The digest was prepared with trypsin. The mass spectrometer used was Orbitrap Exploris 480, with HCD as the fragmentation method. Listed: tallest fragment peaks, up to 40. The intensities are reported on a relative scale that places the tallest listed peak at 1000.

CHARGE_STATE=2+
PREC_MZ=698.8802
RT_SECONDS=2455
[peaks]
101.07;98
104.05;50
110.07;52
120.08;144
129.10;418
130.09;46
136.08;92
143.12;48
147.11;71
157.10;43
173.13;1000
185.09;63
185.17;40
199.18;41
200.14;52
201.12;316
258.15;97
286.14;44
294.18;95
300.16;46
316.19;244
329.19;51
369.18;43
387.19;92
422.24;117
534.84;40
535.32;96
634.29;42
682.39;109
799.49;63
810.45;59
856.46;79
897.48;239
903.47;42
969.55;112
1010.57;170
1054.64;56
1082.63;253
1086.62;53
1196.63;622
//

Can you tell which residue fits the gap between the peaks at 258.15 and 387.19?
Gap of 129.04 observed, consistent with residue mass 129.04 for glutamate (E).

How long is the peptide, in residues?
A total of 13 residues.

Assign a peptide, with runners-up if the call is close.
TVGELSQFLGAKF (99%)

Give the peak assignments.
101.07,Q immonium
120.08,F immonium
129.10,internal VG-CO
157.10,internal VG
173.13,a2
200.14,internal AK
201.12,b2
258.15,b3
286.14,internal VGE
294.18,y2
300.16,internal GEL
369.18,b4-H2O
387.19,b4
422.24,y4
535.32,y5
682.39,y6
810.45,y7
897.48,y8
1010.57,y9
1196.63,y11

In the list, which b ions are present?
b2, b3 and b4.

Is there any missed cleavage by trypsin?
1 missed, following K12.

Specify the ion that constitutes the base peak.
At m/z 173.13 the ion is a2, which denotes the first 2 residues (TV), charge 1+, minus CO.